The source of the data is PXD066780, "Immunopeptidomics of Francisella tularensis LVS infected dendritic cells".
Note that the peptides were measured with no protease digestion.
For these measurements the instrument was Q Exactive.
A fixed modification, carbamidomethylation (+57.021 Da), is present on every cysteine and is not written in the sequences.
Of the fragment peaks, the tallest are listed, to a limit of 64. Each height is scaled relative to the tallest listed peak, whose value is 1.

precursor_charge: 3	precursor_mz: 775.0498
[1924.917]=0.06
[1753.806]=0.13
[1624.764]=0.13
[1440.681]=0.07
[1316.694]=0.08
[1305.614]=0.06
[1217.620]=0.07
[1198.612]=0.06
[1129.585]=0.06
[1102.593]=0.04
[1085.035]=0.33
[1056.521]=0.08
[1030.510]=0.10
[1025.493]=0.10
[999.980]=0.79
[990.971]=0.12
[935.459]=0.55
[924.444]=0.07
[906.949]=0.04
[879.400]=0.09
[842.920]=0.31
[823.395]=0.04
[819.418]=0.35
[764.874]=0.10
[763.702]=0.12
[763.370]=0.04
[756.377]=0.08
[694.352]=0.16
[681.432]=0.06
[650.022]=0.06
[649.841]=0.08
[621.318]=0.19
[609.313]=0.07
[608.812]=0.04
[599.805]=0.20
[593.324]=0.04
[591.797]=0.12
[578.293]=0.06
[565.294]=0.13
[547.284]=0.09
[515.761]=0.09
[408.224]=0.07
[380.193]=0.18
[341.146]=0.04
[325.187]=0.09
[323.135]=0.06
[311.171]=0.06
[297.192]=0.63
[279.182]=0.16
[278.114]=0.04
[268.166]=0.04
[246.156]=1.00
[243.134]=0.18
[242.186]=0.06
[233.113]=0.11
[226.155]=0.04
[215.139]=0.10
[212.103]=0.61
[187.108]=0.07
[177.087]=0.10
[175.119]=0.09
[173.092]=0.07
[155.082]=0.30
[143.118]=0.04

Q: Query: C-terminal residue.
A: R, arginine.

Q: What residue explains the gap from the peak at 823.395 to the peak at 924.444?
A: Gap: 101.049 | Match: threonine (T) | Residue mass: 101.048

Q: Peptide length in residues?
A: Residue count: 22.

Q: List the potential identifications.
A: GPGIEGQGVFREATTEFSVDAR
P(correct): 0.99

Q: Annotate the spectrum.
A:
155.082: b2
173.092: int AT
175.119: y1
187.108: int SV
212.103: b3
215.139: int IE-CO
243.134: int IE
246.156: y2
268.166: int PGI
297.192: a4
325.187: b4
547.284: y5
694.352: y6
764.874: y13^2
823.395: y7
842.920: y15^2
906.949: y16^2
924.444: y8
935.459: y17^2
990.971: y18-H2O^2
999.980: y18^2
1025.493: y9
1056.521: y19^2
1085.035: y20^2